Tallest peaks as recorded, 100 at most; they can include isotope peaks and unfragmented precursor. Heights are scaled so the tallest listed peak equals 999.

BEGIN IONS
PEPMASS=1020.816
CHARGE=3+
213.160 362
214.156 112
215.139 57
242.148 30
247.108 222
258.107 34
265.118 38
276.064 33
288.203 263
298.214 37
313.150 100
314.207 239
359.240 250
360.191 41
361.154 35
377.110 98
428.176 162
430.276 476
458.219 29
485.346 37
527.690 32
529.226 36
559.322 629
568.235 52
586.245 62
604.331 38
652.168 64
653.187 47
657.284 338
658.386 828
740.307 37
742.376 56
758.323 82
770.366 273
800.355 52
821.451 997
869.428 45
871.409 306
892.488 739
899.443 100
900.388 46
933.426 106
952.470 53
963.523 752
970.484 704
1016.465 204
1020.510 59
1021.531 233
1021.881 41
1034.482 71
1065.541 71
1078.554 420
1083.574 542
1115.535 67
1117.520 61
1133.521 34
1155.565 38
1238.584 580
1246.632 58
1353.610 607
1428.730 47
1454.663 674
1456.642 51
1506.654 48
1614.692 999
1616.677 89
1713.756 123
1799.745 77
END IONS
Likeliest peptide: VITPSQDSAAIYTVC(cam)TDC(cam)DAAYVEAAIR (near certain, 99%)
Mods: carbamidomethylation on C15 and carbamidomethylation on C18 | Formula: C130H206N34O47S2 | Theoretical neutral mass: 3059.4216 Da | Explained intensity: 79% | Bonds covered: 20 of 27 | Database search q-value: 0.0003 | Protein match: Uncharacterized protein (NVIE_005810, A0A060HGS9) | Residues: 70-97 | Taxon: Nitrososphaera viennensis | Measured neutral mass: 3059.426 Da
Fragment matches: 213.160 [b2]; 215.139 [internal IT]; 247.108 [internal YT-H2O]; 258.107 [internal DAA]; 265.118 [internal YT]; 276.064 [internal DC(cam)]; 288.203 [y2]; 313.150 [internal PSQ]; 314.207 [b3]; 359.240 [y3]; 361.154 [internal TVC(cam)]; 377.110 [internal C(cam)TD]; 428.176 [internal PSQD]; 430.276 [y4]; 559.322 [y5]; 586.245 [internal PSQDSA]; 658.386 [y6]; 821.451 [y7]; 892.488 [y8]; 899.443 [b9]; 952.470 [b10-H2O]; 963.523 [y9]; 970.484 [b10]; 1078.554 [y10]; 1083.574 [b11]; 1238.584 [y11]; 1246.632 [b12]; 1353.610 [y12]; 1428.730 [b14-H2O]; 1454.663 [y13]; 1614.692 [y14]; 1713.756 [y15]

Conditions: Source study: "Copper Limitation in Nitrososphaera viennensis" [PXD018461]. Sample: Nitrososphaera viennensis EN76. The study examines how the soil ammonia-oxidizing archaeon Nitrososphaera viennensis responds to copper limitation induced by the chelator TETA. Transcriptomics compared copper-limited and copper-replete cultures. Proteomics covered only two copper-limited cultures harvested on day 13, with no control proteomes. Digestion: trypsin. Measured on Q Exactive Plus. Multiply charged fragments may be listed at their singly charged m/z, since the data were charge-deconvoluted.